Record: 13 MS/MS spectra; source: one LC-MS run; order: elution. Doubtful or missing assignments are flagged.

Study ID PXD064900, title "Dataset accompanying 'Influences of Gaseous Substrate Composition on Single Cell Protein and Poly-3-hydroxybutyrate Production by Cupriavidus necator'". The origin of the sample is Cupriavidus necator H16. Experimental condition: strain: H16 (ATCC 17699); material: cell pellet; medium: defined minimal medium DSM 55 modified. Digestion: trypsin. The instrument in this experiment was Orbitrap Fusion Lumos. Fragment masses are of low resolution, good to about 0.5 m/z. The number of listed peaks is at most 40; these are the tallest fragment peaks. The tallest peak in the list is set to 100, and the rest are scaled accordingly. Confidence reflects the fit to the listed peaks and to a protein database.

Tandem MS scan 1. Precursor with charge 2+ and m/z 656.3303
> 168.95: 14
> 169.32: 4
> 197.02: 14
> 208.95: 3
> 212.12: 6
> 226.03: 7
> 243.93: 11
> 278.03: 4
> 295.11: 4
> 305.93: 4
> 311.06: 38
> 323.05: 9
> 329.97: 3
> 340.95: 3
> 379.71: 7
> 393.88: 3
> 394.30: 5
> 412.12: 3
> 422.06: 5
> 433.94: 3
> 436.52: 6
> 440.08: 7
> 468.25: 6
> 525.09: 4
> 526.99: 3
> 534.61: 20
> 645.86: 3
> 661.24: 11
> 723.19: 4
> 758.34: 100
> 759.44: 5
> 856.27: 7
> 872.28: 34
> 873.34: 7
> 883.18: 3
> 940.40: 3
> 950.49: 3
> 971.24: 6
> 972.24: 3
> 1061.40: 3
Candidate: ENPVNPPTTAGSK, probability 99%
Matched intensity: 61%
Backbone bonds with an ion: 5 of 12
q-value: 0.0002
Protein match: Outer membrane receptor, TonB dependent (fhuE, Q0K0L0)
Protein positions: 84-96
Order taken from the database: E1-N2, P7-K13
Assignments:
661.24 y7
758.34 y8
379.71 y8^2
872.28 y9
436.52 y9^2
534.61 y11^2
243.93 b2
340.95 b3
440.08 b4
226.03 b2-H2O
323.05 b3-H2O
422.06 b4-H2O
1061.40 b11-NH3
412.12 a4
759.44 y8 iso1
873.34 y9 iso1

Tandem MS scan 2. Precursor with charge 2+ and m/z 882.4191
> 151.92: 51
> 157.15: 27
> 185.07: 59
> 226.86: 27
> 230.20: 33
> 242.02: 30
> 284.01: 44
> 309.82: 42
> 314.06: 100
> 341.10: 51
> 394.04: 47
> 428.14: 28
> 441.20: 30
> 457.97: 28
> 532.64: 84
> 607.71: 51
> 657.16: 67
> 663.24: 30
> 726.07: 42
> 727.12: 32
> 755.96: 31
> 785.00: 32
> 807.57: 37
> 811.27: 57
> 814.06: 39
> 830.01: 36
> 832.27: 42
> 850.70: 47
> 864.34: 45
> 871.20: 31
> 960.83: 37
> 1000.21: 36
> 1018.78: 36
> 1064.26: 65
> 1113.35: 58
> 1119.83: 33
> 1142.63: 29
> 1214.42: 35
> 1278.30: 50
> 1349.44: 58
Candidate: ALETATIEAHTNM[Oxidation]M[Oxidation]AK, probability 90%
Matched intensity: 35%
Backbone bonds with an ion: 6 of 15
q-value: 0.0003
Protein match: ABC transporter substrate-binding protein (H16_A3688, Q0K5H6)
Protein positions: 281-296
Order taken from the database: A1-L2, T6-I7, E8-A9, H10-K16
Assignments:
864.34 y7
1064.26 y9
532.64 y9^2
1278.30 y11
1349.44 y12
726.07 y13^2
185.07 b2
314.06 b3
811.27 b8-H2O
157.15 a2
457.97 a5

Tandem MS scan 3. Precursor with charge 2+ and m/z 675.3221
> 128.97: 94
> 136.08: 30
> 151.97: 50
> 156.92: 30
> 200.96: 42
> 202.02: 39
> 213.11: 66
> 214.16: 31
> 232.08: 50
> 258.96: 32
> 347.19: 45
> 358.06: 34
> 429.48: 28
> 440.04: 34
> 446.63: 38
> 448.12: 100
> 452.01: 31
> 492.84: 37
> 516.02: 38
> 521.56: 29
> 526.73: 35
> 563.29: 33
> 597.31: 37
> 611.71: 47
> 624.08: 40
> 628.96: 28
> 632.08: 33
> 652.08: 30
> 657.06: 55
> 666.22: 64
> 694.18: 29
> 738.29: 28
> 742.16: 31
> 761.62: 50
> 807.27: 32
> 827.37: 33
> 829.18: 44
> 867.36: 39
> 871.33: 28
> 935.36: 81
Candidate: GVEEGAM[Oxidation]LVTDGR, probability 99%
Matched intensity: 32%
Backbone bonds with an ion: 6 of 12
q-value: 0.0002
Protein match: methylmalonate-semialdehyde dehydrogenase (CoA acylating) (mmsA1, Q0KEZ7)
Protein positions: 347-359
Order taken from the database: G1-V2, G5-A6, M7-V9, G12-R13
Assignments:
232.08 y2
347.19 y3
448.12 y4
807.27 y7
935.36 y9
597.31 y11^2
156.92 b2
128.97 a2
666.22 precursor-H2O^2

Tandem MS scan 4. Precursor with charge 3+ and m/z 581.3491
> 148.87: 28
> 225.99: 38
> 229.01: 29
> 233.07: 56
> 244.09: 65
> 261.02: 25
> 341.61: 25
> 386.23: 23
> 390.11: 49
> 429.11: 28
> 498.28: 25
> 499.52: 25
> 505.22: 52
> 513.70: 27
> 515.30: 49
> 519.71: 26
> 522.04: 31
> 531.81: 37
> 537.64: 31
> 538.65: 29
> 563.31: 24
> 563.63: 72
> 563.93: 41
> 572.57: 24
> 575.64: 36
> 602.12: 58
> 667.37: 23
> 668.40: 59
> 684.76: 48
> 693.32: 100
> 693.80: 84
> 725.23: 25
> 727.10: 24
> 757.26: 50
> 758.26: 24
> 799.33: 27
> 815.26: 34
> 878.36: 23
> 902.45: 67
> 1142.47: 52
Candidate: LDKFGRPLLGATTKPK, probability 90%
Matched intensity: 24%
Backbone bonds with an ion: 4 of 15
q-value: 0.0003
Order taken from the database: L1-D2, F4-R6, P7-K14, P15-K16
Assignments:
244.09 y2
513.70 y10^2
693.32 y13^2
757.26 y14^2
229.01 b2
225.99 y2-H2O
815.26 y15^2 or y8
575.64 precursor-H2O^3

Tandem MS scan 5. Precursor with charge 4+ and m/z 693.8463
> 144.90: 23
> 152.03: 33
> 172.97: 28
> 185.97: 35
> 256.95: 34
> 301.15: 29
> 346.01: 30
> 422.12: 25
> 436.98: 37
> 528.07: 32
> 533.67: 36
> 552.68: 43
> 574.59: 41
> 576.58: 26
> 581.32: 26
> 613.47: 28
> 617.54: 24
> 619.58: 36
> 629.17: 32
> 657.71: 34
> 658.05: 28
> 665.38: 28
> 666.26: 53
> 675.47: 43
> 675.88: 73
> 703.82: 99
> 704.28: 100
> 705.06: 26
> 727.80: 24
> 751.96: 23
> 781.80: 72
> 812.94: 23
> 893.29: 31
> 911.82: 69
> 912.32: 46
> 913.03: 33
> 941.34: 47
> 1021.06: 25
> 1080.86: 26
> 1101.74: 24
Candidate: TAGAEPSGNTPAQHAAEIKKEFDKM[Oxidation]K, probability 90%
Matched intensity: 16%
Backbone bonds with an ion: 6 of 25
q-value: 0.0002
Protein match: Probable extra-cytoplasmic solute receptor (H16_A0592, Q0KE31)
Protein positions: 285-310
Order taken from the database: T1-A2, G3-A4, P6-H14, A15-K19, K20-D23, K24-K26
Assignments:
422.12 y3
941.34 y7
727.80 y12^2
781.80 y21^3
172.97 b2
301.15 b4
144.90 a2

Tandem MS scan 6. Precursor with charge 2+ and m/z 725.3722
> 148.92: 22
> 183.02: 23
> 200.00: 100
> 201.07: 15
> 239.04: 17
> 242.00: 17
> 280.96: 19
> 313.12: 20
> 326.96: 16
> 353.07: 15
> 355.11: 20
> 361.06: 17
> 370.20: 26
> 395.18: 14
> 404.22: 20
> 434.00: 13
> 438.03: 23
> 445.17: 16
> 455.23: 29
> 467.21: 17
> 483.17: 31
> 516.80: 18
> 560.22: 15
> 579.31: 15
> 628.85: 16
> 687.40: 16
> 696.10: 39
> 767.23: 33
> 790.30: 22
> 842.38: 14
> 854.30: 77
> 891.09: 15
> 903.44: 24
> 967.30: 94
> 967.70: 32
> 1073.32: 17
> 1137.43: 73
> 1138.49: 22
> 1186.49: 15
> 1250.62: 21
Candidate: AQIGLLSASTM[Oxidation]GER, probability 99%
Matched intensity: 61%
Backbone bonds with an ion: 8 of 13
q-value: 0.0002
Protein match: Methyl-accepting chemotaxis protein (H16_B0233, Q0K4P0)
Protein positions: 69-82
Order taken from the database: A1-Q2, S9-M11, G12-R14
Assignments:
361.06 y3
696.10 y6
767.23 y7
854.30 y8
967.30 y9
1137.43 y11
1250.62 y12
200.00 b2
313.12 b3
370.20 b4
483.17 b5
560.22 y11-H2O^2
183.02 b2-NH3
353.07 b4-NH3
579.31 b6-NH3
455.23 a5
1138.49 y11 iso1

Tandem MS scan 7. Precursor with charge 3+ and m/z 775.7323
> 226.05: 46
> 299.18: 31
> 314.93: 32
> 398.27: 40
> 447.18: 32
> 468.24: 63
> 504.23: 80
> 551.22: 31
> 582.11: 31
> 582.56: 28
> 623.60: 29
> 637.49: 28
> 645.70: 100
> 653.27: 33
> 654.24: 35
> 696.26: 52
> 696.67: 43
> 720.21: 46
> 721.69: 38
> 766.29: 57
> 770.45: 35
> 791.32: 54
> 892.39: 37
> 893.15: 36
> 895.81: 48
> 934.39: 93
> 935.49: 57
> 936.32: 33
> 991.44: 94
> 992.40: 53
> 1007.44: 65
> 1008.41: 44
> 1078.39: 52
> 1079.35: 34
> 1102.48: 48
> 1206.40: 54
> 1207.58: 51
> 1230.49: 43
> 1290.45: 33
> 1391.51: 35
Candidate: TTYRVVATDAQQGPALANYASK, probability 99%
Matched intensity: 54%
Backbone bonds with an ion: 12 of 21
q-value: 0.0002
Protein match: ABC-type transporter, periplasmic component: HAAT family (livK2, Q0K7B6)
Protein positions: 163-184
Order taken from the database: T1-Y3, R4-V6, P14-A15, Y19-K22
Assignments:
468.24 y4
582.11 y5
653.27 y6
766.29 y7
934.39 y9
991.44 y10
654.24 y19^3
720.21 b6
791.32 b7
892.39 b8
1007.44 b9
1078.39 b10
1391.51 b13
696.26 b13^2
504.23 b9^2 or b4-H2O
935.49 y9 iso1
992.40 y10 iso1
1008.41 b9 iso1
1079.35 b10 iso1

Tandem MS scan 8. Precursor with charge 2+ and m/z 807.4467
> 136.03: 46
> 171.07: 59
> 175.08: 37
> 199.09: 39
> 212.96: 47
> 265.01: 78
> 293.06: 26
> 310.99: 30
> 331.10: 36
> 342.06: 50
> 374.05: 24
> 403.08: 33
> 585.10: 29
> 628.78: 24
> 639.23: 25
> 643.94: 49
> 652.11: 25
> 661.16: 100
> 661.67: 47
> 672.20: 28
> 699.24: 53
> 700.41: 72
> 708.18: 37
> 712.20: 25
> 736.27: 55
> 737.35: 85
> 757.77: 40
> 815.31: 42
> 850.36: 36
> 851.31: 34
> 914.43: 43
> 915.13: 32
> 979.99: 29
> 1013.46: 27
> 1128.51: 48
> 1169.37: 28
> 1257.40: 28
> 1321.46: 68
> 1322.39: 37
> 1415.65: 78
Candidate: VVEGTDVVDQIKGVR, probability 99%
Matched intensity: 38%
Backbone bonds with an ion: 10 of 14
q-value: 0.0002
Protein match: Peptidyl-prolyl cis-trans isomerase (ppiB, Q0KCB2)
Protein positions: 128-142
Order taken from the database: G4-T5, Q10-K12, G13-V14
Assignments:
175.08 y1
331.10 y3
700.41 y6
815.31 y7
914.43 y8
1013.46 y9
1128.51 y10
643.94 y12^2
1415.65 y13
708.18 y13^2
757.77 y14^2
199.09 b2
310.99 b3-NH3
171.07 a2
672.20 a7

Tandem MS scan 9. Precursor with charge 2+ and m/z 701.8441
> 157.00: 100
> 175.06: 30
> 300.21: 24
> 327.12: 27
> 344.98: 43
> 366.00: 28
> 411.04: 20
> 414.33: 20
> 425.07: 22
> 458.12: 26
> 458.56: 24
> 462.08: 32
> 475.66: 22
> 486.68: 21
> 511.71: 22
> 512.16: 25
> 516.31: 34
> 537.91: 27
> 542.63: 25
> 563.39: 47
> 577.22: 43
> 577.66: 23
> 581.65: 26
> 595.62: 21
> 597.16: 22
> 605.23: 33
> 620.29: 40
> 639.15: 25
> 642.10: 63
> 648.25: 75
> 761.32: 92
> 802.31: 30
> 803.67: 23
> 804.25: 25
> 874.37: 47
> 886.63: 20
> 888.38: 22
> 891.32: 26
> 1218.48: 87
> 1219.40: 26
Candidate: AIDNDLLADTADR, probability 99%
Matched intensity: 48%
Backbone bonds with an ion: 9 of 12
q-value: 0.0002
Protein match: Enoyl-CoA hydratase/carnithine racemase (H16_A0179, Q0KF90)
Protein positions: 222-234
Order taken from the database: A1-I2, T10-D12
Assignments:
175.06 y1
462.08 y4
577.22 y5
648.25 y6
761.32 y7
874.37 y8
1218.48 y11
300.21 b3
414.33 b4
642.10 b6
512.16 b5-NH3
157.00 a2 or y1-H2O
1219.40 y11 iso1

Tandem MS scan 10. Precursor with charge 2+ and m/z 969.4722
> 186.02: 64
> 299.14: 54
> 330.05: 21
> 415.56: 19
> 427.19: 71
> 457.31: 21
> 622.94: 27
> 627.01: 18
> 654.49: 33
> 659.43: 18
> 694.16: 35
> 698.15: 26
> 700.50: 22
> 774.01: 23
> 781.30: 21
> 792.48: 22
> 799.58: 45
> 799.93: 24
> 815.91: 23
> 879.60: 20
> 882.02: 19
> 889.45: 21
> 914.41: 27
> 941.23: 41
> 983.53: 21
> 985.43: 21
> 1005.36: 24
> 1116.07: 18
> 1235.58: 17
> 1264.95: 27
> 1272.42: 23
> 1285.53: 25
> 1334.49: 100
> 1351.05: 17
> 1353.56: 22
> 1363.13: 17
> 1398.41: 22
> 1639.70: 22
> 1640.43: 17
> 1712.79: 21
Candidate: NAIQIYAADSEQAGM[Oxidation]LAR, probability 90%
Matched intensity: 20%
Backbone bonds with an ion: 4 of 17
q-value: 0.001
Protein match: Chromosome partition protein Smc (smc, Q0KA09)
Protein positions: 645-662
Order taken from the database: N1-A2, I5-Y6, A7-R18
Assignments:
1235.58 y12
1639.70 y15
186.02 b2
299.14 b3
427.19 b4

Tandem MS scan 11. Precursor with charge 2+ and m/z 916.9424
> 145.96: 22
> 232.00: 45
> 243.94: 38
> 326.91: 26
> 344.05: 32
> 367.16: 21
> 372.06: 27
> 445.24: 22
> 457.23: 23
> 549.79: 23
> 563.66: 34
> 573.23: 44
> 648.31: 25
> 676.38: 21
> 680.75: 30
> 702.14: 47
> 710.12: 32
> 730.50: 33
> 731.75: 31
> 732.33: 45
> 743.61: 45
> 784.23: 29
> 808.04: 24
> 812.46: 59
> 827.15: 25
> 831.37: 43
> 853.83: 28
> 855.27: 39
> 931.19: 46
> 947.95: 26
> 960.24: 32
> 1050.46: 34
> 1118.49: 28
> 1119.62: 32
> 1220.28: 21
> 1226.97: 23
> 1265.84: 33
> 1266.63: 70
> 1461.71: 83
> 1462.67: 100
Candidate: GADGAPVFSAESLGEAAAGR, probability 90%
Matched intensity: 31%
Backbone bonds with an ion: 8 of 19
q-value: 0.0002
Protein match: Chromosome partitioning protein ParB (parB3, Q0K5B4)
Protein positions: 48-67
Order taken from the database: G1-D3, G4-A5, P6-V7, S9-A10, S12-E15, G19-R20
Assignments:
232.00 y2
445.24 y5
831.37 y9
960.24 y10
1118.49 y12
1265.84 y13
1461.71 y15
243.94 b3
372.06 b5
784.23 b9-H2O
855.27 b10-H2O
344.05 a5

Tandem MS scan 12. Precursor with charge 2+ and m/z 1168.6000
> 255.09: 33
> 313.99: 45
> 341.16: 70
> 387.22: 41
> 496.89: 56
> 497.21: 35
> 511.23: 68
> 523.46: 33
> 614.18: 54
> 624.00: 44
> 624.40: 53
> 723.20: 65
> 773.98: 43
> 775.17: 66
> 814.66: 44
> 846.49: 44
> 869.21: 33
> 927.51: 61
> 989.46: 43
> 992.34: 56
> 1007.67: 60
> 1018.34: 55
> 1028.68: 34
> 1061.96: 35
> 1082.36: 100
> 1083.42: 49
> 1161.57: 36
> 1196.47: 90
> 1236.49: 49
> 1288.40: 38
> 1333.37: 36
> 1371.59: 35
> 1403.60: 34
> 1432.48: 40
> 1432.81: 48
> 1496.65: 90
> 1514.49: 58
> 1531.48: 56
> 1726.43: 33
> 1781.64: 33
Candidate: IINITSVVGSVGNPGQM[Oxidation]NYSAAK, probability 90%
Matched intensity: 24%
Backbone bonds with an ion: 5 of 22
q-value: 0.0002
Protein match: 3-oxoacyl-[acyl-carrier-protein] reductase (fabG, Q0K8M1)
Protein positions: 138-160
Order taken from the database: I1-N3, I4-T5, S6-V8, G9-G12, P14-K23
Assignments:
1082.36 y10
1196.47 y11
1496.65 y15
1781.64 y18
341.16 b3
624.40 b6-H2O
1083.42 y10 iso1

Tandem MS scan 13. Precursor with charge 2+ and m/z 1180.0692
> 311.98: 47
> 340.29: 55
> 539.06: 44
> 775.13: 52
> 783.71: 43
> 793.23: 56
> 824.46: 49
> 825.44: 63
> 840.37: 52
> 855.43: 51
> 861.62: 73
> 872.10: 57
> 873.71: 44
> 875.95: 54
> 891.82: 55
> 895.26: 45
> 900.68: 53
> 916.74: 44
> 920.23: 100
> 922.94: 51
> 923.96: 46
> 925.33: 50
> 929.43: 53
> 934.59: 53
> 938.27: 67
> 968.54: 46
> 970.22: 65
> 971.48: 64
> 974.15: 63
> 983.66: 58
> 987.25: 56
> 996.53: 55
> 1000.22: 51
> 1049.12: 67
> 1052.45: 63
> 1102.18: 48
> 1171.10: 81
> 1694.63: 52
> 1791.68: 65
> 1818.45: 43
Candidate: DLPLEPDAGADDVDFILETASR, probability 60%
Assignments:
1694.63 y16
1791.68 y17
1171.10 precursor-H2O^2